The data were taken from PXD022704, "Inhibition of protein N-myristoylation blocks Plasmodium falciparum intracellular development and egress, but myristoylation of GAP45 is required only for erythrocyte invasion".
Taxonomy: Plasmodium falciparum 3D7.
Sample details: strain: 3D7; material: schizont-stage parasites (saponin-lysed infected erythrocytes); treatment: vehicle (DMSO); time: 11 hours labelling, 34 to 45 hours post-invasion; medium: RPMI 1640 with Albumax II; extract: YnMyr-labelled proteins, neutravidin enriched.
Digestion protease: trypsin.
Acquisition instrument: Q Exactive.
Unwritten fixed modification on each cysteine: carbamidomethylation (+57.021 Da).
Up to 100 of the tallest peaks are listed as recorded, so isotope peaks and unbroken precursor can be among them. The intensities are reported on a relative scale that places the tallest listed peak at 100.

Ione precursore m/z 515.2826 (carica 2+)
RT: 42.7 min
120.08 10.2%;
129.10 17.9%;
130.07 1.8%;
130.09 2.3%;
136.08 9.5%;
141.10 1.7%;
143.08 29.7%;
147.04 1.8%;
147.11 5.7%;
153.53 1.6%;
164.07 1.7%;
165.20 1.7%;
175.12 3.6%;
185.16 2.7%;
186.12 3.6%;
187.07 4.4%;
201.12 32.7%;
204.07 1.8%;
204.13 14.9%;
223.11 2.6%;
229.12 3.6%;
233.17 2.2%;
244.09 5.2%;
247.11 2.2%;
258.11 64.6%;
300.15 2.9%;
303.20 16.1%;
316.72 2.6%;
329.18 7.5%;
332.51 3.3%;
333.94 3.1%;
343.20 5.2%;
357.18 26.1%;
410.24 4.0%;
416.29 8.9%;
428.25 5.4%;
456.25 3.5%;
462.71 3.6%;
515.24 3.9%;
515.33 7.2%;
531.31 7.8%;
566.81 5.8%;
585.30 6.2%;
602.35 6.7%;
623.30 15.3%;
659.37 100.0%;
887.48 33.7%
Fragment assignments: y(1)+ +K at 147.11, y(2)+ +G at 204.13, y(3)+ +V at 303.20, y(4)+ +L at 416.29, y(5)+ +D at 531.31, y(6)+ +A at 602.35, y(7)+ +G at 659.37, y(9)+ +DI at 887.48, b(2)+ +AA at 143.08, b(3)+ +D at 258.11, y(1)-H2O+ at 129.10, y(1)-NH3+ at 130.09, y(2)-H2O+ at 186.12, AD internal at 187.07, DI-CO internal at 201.12, DI internal at 229.12, GAD internal at 244.09, ADI internal at 300.15, ADIG internal at 357.18
Assignment: AADIGADLVGK
Probability: 0.99
Modifications: none; Molecular formula: C44H76N12O16; Mass error: +0.4 ppm; Share of listed intensity explained: 76%; Bond coverage: 9 of 10; Protein: H(+)-exporting diphosphatase (PF3D7_1235200, Q8I570); Observed mass: 1028.551 Da; Order not fixed by the main ion series: none